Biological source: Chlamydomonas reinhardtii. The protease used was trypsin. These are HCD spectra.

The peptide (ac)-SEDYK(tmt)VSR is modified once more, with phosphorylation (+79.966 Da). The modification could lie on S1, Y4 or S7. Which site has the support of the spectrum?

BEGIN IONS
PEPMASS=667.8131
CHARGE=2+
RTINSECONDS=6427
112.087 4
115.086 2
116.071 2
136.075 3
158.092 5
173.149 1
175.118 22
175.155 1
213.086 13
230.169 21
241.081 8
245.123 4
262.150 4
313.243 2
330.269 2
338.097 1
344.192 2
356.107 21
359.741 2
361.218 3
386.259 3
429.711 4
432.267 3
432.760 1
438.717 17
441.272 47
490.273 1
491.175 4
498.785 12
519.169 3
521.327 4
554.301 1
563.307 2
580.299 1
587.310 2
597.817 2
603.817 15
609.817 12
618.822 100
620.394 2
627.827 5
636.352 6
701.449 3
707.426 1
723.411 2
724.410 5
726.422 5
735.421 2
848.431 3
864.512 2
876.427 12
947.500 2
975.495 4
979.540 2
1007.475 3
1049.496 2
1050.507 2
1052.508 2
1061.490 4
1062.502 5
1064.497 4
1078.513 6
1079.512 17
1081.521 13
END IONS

On the basis of y5++ at 441.272, y6++ at 498.785 and y7++ at 563.307, the site that fits is S1, not Y4. With the modification on S1 there is a fit to y2 at 262.150, y5++ at 441.272 and y6++ at 498.785; with it on S7 there is not. The modification is on S1: (ac)-S(ph)EDYK(tmt)VSR.

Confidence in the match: firm, 99%
Ions assigned:
mz,ion
618.82,precursor-H3PO4++
441.27,y5++
175.12,y1
356.11,b3-H3PO4
230.17,intact tag
438.72,b5-H3PO4++
498.79,y6++
876.43,b5-H3PO4
241.08,b2-H3PO4
636.35,internal-DYK(tmt)
158.09,y1-NH3
245.12,y2-NH3
975.50,b6-H3PO4
521.33,internal-YK(tmt)
262.15,y2
112.09,immonium R-NH3
136.08,immonium Y
432.27,y5-H2O++
519.17,b4-H3PO4
361.22,y3
701.45,y4-NH3
620.39,internal-YK(tmt)V
359.74,y4++
979.54,y6-NH3
864.51,y5-NH3
344.19,y3-NH3
563.31,y7++
735.42,internal-DYK(tmt)V
707.43,internal-YK(tmt)VS
554.30,y7-H2O++
432.76,y5-NH3++
490.27,y6-NH3++